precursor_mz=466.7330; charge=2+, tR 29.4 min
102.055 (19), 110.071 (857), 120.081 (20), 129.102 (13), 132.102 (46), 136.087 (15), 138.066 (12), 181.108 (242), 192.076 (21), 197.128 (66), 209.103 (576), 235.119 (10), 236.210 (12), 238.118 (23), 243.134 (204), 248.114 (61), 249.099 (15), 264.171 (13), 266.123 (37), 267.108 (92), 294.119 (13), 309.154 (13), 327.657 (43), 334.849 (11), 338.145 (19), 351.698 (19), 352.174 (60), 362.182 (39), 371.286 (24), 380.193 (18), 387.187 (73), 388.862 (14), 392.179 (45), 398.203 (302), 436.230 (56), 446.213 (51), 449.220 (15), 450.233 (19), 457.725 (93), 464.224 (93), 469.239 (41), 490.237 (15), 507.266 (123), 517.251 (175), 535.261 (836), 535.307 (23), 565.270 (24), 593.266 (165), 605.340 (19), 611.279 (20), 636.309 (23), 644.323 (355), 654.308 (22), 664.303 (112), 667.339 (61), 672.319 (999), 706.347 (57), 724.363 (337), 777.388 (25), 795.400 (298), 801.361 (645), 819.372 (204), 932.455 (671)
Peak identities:
672.319	b7
110.071	H immonium
535.261	b6
932.455	prec
801.361	b8
209.103	b2
644.323	a7
724.363	y7
398.203	y3
795.400	y8
181.108	a2
243.134	y2-H2O
517.251	b6-H2O
507.266	a6
464.224	b5
457.725	prec-H2O^2+
267.108	internal HE
667.339	y6
248.114	b3-H2O
706.347	y7-H2O
436.230	a5
446.213	b5-H2O
132.102	y1
392.179	b8-H2O^2+
327.657	b7-H2O^2+
469.239	y4
266.123	b3
777.388	y8-H2O
654.308	b7-H2O
102.055	E immonium
338.145	internal AHE
380.193	y3-H2O
249.099	internal HE-H2O
Plausible peptides:
1. HAGPTAHEL, firm, 99%
Mods: none; Molecular formula: C40H61N13O13; Calculated monoisotopic mass: 931.4512 Da; Share of listed intensity explained: 87%; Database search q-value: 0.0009; Precursor neutral mass: 931.451 Da; Order taken from the database: P4-T5

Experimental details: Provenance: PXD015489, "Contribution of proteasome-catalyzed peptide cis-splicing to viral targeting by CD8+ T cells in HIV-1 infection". Organism of origin: Homo sapiens. The study asks whether proteasome-catalyzed peptide cis-splicing generates HLA class I-bound HIV-1 epitopes on infected cells. HLA-I peptides were immunoprecipitated from HIV-1-infected and uninfected human cell lines (C8166 T cells and CD4.221 single HLA allele transfectants) and sequenced de novo by LC-MS/MS to find spliced viral peptides. Recorded for this sample: strain: CD4.221 HLA-C*03:03 transfectant; material: B cell line cells; treatment: HIV-1 NL4-3 infection; extract: HLA class I-bound peptides (W6/32 immunoprecipitation). Digestion protocol: none (no protease). Instrument used: Orbitrap Fusion Lumos.